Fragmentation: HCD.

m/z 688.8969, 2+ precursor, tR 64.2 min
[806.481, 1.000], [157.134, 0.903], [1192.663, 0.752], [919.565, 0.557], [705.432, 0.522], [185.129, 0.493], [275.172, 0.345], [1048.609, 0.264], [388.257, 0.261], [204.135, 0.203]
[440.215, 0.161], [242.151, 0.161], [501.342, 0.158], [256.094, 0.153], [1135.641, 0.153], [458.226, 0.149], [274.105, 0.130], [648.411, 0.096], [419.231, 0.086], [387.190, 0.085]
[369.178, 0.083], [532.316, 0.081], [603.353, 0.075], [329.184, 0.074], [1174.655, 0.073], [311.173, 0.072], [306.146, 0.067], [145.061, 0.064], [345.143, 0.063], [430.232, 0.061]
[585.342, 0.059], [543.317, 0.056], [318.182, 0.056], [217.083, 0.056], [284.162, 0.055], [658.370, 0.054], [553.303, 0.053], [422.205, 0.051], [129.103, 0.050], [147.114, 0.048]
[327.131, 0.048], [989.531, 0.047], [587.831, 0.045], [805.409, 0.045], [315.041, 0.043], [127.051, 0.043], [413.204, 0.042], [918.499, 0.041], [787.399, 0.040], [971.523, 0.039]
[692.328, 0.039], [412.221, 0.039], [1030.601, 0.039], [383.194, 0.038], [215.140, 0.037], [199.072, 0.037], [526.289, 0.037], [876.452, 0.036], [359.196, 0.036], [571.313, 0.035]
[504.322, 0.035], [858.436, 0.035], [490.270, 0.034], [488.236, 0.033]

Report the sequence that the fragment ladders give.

The precursor at m/z 688.8969, charge 2+, has a neutral mass of 1375.779 Da.

From a start of water plus a proton (19.018), the y ions read from the C-terminal end:
y1 147.114: +128.096 = K
y2 204.135: +57.021 = G
y3 275.172: +71.037 = A
y4 388.257: +113.085 = L/I
y5 501.342: +113.085 = L/I
y6 648.411: +147.069 = F
y7 705.432: +57.021 = G
y8 806.481: +101.049 = T
y9 919.565: +113.084 = L/I
y10 1048.609: +129.044 = E
y11 1135.641: +87.032 = S
y12 1192.663: +57.022 = G
MH+ exceeds the last y ion by 184.12, corresponding to a gap that fits A + L/I (order open)

b-ion ladder, read starting at the N-terminus, from a single proton (1.007):
b2 185.129: +184.122 = a gap that fits A + L/I (order open)
b3 242.151: +57.022 = G
b4 329.184: +87.033 = S
b5 458.226: +129.042 = E
b6 571.313: +113.087 = L/I
b? 876.452: +305.139 = a gap, left open
b? 989.531: +113.079 = L/I

So far the sequence reads [184.122 Da]GSELTGFLLAGK, with masses in place of the unread parts. Any L could be I.

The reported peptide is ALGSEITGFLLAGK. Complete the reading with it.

- AL: calculated 184.121, observed 184.122
Whole peptide: calculated 1375.771 Da, measured 1375.779.

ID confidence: 0.99
Fragment annotation: 127.051 = int(GS-H2O), 129.103 = y1-H2O, 145.061 = int(GS), 147.114 = y1, 157.134 = a2, 185.129 = b2, 199.072 = int(SE-H2O), 204.135 = y2, 215.140 = int(IT), 217.083 = int(SE), 242.151 = b3, 256.094 = int(GSE-H2O), 274.105 = int(GSE), 275.172 = y3, 306.146 = int(TGF), 311.173 = b4-H2O, 318.182 = int(GFL), 329.184 = b4, 387.190 = int(LGSE), 388.257 = y4, 419.231 = int(ITGF), 430.232 = a5, 440.215 = b5-H2O, 458.226 = b5, 501.342 = y5, 543.317 = a6, 553.303 = b6-H2O, 571.313 = b6, 587.831 = y12-H2O 2+, 648.411 = y6, 705.432 = y7, 806.481 = y8, 858.436 = b9-H2O, 876.452 = b9, 919.565 = y9, 971.523 = b10-H2O, 989.531 = b10, 1030.601 = y10-H2O, 1048.609 = y10, 1135.641 = y11, 1174.655 = y12-H2O, 1192.663 = y12